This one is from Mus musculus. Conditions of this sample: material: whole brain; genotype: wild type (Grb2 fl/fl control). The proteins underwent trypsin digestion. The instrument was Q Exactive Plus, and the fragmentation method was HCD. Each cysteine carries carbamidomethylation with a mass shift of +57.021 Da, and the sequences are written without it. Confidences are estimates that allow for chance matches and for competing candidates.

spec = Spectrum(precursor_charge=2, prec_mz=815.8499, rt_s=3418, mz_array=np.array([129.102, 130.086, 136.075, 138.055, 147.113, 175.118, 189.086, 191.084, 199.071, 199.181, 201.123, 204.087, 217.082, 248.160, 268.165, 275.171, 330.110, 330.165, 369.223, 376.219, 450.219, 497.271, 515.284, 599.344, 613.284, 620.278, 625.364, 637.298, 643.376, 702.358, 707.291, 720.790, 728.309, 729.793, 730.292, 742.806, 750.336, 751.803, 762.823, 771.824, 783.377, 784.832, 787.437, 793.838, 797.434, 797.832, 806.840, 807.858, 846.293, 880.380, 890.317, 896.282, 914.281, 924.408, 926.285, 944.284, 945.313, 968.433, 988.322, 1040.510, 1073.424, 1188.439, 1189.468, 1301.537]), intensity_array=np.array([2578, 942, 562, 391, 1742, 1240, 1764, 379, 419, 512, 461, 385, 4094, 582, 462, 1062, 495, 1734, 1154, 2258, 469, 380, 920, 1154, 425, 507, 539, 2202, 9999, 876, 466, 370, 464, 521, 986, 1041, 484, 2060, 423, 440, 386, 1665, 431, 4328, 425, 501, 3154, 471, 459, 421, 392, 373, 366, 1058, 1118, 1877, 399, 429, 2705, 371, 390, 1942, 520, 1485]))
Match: SEILDESEDYSDTK
Probability: 0.99
Competing matches: -
PTMs: none
Chemical formula: C67H103N15O32
Calculated monoisotopic mass: 1629.6894 Da
Mass error: -2.5 ppm
Bond coverage: 8 of 13
Neutral mass: 1629.685 Da
What each peak is: b_2 (217.082); precursor-H2O++ (806.840); y_1-H2O (129.102); a_2 (189.086); y_1 (147.113); b_3 (330.165); y_11 (1301.537); y_1-NH3 (130.086); y_2 (248.160); immonium Y (136.075); y_4 (450.219); y_6 (728.309); y_5 (613.284); b_2-H2O (199.071); y_9 (1073.424)